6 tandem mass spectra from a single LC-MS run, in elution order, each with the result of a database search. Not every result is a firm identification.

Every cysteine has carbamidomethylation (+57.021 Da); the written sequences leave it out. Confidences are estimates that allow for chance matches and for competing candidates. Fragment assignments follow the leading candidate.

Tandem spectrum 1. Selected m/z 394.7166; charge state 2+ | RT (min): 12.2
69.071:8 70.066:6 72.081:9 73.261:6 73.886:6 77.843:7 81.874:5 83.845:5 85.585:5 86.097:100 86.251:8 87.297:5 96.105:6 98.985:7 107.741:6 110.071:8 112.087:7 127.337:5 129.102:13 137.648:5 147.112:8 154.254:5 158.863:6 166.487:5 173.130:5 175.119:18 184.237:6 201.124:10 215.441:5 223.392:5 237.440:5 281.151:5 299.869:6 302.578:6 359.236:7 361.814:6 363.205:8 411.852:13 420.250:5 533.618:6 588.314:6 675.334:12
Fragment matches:
- immonium L/I, 86.10
- immonium R-NH3, 112.09
- a2, 173.13
- y1, 175.12
- b2, 201.12
- y3, 359.24
- y5, 588.31
- y6, 675.33
Peptide: ISNDLAR
Match probability: 0.40
Measured neutral mass: 787.419 Da

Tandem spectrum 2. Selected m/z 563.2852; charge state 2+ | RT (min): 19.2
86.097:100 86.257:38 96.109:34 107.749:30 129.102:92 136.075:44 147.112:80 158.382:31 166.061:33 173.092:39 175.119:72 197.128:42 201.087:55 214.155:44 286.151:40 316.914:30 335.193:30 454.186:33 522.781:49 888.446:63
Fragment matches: none
Peptide: unassigned
Measured neutral mass: 1124.556 Da

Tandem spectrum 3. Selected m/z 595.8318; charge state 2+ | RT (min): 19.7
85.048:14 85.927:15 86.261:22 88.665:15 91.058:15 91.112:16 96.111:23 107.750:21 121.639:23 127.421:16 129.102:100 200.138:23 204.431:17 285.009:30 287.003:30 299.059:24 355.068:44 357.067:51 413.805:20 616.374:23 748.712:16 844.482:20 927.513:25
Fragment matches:
- b2, 200.14
- y5, 616.37
- y7, 844.48
Peptide: AKM(+15.99)EVSILQR
Match probability: 0.75
Measured neutral mass: 1189.649 Da

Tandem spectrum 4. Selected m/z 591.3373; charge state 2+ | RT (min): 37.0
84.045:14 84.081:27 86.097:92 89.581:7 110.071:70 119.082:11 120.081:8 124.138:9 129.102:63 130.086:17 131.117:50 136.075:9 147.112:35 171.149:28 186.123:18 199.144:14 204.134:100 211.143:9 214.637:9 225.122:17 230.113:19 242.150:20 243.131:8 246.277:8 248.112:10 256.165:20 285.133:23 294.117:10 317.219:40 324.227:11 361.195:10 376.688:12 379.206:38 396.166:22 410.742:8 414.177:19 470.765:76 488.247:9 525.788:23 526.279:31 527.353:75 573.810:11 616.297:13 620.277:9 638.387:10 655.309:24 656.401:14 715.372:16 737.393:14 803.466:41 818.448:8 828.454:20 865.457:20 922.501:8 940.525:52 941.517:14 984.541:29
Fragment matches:
- immonium K-NH3, 84.08
- immonium L/I, 86.10
- y1-H2O, 129.10
- y1-NH3, 130.09
- immonium Y, 136.08
- y1, 147.11
- y2-H2O, 186.12
- y2, 204.13
- y3, 317.22
- y7, 803.47
- b7, 865.46
Peptide: KSYAKTWIGK
Match probability: 0.70
Measured neutral mass: 1180.660 Da

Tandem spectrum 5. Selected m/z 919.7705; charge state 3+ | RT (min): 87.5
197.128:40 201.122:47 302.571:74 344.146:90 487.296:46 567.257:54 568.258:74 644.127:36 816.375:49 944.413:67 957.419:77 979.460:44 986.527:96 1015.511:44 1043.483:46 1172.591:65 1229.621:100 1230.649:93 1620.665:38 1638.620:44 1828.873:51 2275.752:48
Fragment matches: none
Peptide: no peptide assigned
Measured neutral mass: 2756.290 Da

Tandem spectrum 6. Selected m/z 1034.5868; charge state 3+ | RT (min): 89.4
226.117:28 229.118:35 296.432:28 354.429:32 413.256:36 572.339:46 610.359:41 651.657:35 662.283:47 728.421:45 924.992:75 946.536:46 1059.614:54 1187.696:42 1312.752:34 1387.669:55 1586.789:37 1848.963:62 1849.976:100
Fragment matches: none
Peptide: no reliable match
Measured neutral mass: 3100.739 Da

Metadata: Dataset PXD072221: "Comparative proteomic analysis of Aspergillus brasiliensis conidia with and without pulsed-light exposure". The sample originates from Aspergillus brasiliensis CBS 101740. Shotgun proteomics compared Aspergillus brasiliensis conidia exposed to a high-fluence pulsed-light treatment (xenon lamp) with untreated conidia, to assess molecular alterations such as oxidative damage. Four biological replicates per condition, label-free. Sample details: strain: CBS 101740; material: conidia; treatment: untreated control; dose: 0 J/cm2. Cleavage enzyme: trypsin. MS used: Q Exactive HF.